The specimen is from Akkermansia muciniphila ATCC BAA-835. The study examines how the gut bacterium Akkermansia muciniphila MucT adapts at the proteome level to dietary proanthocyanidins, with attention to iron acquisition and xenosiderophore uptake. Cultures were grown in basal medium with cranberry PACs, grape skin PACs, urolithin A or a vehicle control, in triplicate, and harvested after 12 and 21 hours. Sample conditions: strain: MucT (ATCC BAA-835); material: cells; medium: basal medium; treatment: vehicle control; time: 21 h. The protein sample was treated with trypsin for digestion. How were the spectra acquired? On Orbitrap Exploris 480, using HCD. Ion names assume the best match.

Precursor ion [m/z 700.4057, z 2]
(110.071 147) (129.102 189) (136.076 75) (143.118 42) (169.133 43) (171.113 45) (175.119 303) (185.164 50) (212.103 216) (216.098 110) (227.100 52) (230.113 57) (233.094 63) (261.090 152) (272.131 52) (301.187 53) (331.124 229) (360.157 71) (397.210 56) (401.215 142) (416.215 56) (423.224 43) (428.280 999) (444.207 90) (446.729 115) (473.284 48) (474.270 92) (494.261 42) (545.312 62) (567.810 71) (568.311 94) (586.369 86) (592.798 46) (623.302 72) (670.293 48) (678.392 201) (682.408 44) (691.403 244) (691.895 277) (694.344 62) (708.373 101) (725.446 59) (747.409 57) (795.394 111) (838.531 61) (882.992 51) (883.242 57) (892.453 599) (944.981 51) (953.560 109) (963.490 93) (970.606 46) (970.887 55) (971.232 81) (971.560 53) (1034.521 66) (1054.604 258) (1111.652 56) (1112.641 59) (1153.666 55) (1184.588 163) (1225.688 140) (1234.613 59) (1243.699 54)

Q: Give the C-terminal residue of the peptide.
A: R (arginine).

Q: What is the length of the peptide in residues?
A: It contains 13 residues.

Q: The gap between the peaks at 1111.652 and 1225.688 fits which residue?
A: Between the peaks lies a gap of 114.036, matching asparagine (N), for which the residue mass is 114.043.

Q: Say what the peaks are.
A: y1+ 175.119 | y4+ 473.284 | y5+ 586.369 | y7++ 428.280 | b3+ 230.113 | b11+ 1111.652 | b12+ 1225.688 | y6-NH3+ 725.446 | y7-NH3+ 838.531 | y8-NH3+ 953.560 | y9-NH3+ 1054.604 | y10-NH3+ 1153.666 | b3-H2O+ 212.103 | precursor-H2O++ 691.403 | precursor-NH3++ 691.895 | internal-AV-CO 143.118 | internal-AV 171.113

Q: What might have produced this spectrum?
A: {"GTAVTDIRLAINR": 0.99}
Probable second peptide in the scan: SQDIPEPVAEAAPSYAPTTR/3 at m/z 700.68, with b2+ 216.098 | b3+ 331.124 | b4+ 444.207 | y4+ 474.270 | y8+ 892.453 | y9+ 963.490 | y10+ 1034.521 | y12+ 1234.613